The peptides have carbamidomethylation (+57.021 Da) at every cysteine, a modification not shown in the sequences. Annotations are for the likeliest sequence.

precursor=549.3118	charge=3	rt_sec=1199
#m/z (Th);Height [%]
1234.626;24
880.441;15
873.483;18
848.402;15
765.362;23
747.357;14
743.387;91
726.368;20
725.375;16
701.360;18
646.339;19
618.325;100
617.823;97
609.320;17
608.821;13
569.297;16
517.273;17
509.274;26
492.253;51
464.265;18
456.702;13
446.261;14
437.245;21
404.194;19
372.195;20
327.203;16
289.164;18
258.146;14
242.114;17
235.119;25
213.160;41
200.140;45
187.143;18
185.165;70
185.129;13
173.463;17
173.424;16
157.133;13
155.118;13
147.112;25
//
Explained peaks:
* 147.112 = y1
* 509.274 = y4
* 646.339 = y5
* 743.387 = y6
* 372.195 = y6²⁺
* 880.441 = y7
* 569.297 = y10²⁺
* 1234.626 = y11
* 617.823 = y11²⁺
* 213.160 = b2
* 327.203 = b7²⁺
* 492.253 = y4-NH3
* 725.375 = y6-H2O
* 726.368 = y6-NH3
* 608.821 = y11-H2O²⁺
* 185.165 = a2
* 157.133 = int(LA-CO)
* 185.129 = int(LA)
* 200.140 = int(AK)
* 235.119 = int(HP)
* 242.114 = int(PGS)
* 258.146 = int(GSI)
* 609.320 = y11-H2O²⁺ M+1
* 618.325 = y11²⁺ M+1
Potential peptides:
1) VLAKPGSIHPHTNFK (near certain)
Molecular formula: C76H120N22O19
Monoisotopic mass: 1644.9100 Da
Mass error: +2.2 ppm
Bonds covered: 9 of 14
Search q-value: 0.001
Neutral mass: 1644.914 Da
Cleavage: one end was not made by the enzyme
Stretches of unproven order: V1-L2, A3-K4, G6-S7, T12-F14

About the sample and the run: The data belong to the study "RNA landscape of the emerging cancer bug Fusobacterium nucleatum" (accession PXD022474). The sample originates from Fusobacterium nucleatum subsp. nucleatum ATCC 23726. Sample details: strain: ATCC 23726. The peptides result from digestion with trypsin. MS/MS on Orbitrap Fusion, fragmentation by HCD.